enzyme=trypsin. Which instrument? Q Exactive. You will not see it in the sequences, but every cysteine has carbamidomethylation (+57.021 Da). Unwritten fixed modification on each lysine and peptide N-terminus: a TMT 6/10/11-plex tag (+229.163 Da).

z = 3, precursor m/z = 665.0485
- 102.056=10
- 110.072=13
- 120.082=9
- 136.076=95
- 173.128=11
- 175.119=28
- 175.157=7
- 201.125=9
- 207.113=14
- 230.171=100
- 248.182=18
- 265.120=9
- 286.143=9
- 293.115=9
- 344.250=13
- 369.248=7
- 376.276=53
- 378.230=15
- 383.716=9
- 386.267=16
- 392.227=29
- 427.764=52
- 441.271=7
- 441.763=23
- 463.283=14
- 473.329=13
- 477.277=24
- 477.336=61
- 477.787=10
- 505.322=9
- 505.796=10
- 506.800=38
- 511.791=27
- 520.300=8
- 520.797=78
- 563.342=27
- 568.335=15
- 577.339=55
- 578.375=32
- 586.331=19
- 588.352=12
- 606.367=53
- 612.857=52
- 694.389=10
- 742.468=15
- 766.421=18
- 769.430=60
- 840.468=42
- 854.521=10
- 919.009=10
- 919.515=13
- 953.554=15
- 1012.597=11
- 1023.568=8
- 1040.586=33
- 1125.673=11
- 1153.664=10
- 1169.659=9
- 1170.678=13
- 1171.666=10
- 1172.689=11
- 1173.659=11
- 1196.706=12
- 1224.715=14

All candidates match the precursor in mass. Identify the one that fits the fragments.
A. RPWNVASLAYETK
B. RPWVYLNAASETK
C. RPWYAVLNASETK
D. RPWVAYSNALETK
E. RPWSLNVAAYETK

It is A, RPWNVASLAYETK. Matches among the b and y ions: 16 for A, 4 for B, 4 for C, 4 for D and 11 for E.

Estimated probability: 99%
Ion assignments: y1 376.276, y3 606.367, y4 769.430, y5 840.468, b1 386.267, b4^2 392.227, b5^2 441.763, b6 953.554, b6^2 477.277, b7 1040.586, b7^2 520.797, b8 1153.664, b8^2 577.339, b9 1224.715, b9^2 612.857, b10^2 694.389, y3-H2O 588.352, b4-NH3 766.421, b4-NH3^2 383.716, b7-NH3 1023.568, b7-H2O^2 511.791, b8-H2O^2 568.335, a7 1012.597, a8 1125.673, a9 1196.706, internal SL-CO 173.128, internal SL 201.125, internal YE-CO 265.120, internal YE 293.115, imm E 102.056, imm Y 136.076, intact tag 230.171